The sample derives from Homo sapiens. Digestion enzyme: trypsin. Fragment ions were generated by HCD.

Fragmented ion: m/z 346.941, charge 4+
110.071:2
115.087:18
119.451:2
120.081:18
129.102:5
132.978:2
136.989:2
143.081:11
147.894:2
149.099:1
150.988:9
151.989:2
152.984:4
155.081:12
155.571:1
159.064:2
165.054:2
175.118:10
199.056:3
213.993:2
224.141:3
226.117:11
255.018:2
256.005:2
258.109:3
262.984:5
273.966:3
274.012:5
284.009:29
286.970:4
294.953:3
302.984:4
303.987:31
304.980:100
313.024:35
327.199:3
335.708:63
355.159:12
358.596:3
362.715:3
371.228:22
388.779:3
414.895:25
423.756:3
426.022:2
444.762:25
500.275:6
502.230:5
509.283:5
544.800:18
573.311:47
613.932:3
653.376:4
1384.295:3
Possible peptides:
#1 AAPGAEFAPNKRR | very high
Mods: none
Molecular formula: C60H97N21O17
Theoretical neutral mass: 1383.7371 Da
Intensity explained: 53%
Taxon: Homo sapiens
Observed mass: 1383.735 Da
Residues whose order the peaks leave open: P9-R12
Interpreted peaks: 175.118 y(1), 335.708 y(5)^2, 224.141 y(5)^3, 371.228 y(6)^2, 444.762 y(7)^2, 509.283 y(8)^2, 544.800 y(9)^2, 573.311 y(10)^2, 414.895 y(11)^3, 143.081 b(2), 327.199 y(5)-NH3^2, 362.715 y(6)-NH3^2, 500.275 y(8)-H2O^2, 115.087 a(2), 155.081 PG internal, 226.117 APG internal, 258.109 GAE internal, 355.159 PGAE internal, 502.230 PGAEF internal, 120.081 imm. F